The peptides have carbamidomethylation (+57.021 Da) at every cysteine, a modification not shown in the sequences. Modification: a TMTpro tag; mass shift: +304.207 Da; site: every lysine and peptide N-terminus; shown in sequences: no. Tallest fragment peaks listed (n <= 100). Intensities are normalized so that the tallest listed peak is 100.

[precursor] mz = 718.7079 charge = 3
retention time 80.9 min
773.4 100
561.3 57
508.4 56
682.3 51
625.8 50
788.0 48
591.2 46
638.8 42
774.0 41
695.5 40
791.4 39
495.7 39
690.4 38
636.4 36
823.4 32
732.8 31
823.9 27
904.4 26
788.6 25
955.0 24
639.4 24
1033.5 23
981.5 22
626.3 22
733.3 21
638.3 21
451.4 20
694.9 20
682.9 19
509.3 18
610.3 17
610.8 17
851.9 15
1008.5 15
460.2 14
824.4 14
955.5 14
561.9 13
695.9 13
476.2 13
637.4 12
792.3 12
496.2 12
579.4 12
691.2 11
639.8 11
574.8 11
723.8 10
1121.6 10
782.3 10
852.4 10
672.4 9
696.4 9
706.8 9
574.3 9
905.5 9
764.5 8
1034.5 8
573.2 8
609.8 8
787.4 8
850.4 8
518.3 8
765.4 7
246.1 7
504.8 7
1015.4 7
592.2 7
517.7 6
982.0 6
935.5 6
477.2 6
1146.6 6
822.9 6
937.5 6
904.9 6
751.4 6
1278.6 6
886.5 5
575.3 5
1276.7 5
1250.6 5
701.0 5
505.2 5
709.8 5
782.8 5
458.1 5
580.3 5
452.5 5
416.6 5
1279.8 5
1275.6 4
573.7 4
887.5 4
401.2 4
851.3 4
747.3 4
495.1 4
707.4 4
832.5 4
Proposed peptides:
* ETDTVSAIEITVDETAR | 99%
Modified residues: only the fixed ones; Chemical formula: C84[13C]7H153N21[15N]2O36; Calculated mass: 2153.1024 Da; Precursor error: -0.3 ppm; Bond coverage: 11 of 16; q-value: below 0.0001; Source protein: N-acetyltransferase domain-containing protein (KY5_3304c, A0A291Q9M1); Protein positions: 104-120; Species: Streptomyces formicae; Order not shown by the fragments: E1-T4, E14-T15, A16-R17
Matched peaks: b12-18^2+ = 773.4 | b8^2+ = 561.3 | b10^2+ = 682.3 | b9^2+ = 625.8 | y5 = 591.2 | y7 = 791.4 | y6 = 690.4 | b11^2+ = 732.8 | y8 = 904.4 | b15^2+ = 955.0 | y9 = 1033.5 | b16-18^2+ = 981.5 | y16-18^2+ = 851.9 | b7 = 1008.5 | y4 = 476.2 | y7 13C = 792.3 | y6 13C = 691.2 | b11-18^2+ = 723.8 | b8 = 1121.6 | b12^2+ = 782.3 | y6-18 = 672.4 | y9 13C = 1034.5 | b5 = 850.4 | y2 = 246.1 | y9-18 = 1015.4 | y5 13C = 592.2 | y10 = 1146.6 | b6 = 937.5 | b4 = 751.4 | y8-18 = 886.5 | b9 = 1250.6 | b5 13C = 851.3

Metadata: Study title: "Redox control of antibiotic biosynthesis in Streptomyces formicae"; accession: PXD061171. Source organism: Streptomyces formicae. Sample conditions: material: whole-cell biomass; medium: SFM agar; time: 5 days growth. The peptides come from proteins digested with trypsin. Instrument = Orbitrap Eclipse; fragmentation = CID. MS2 resolution: low (0.5 m/z tolerance).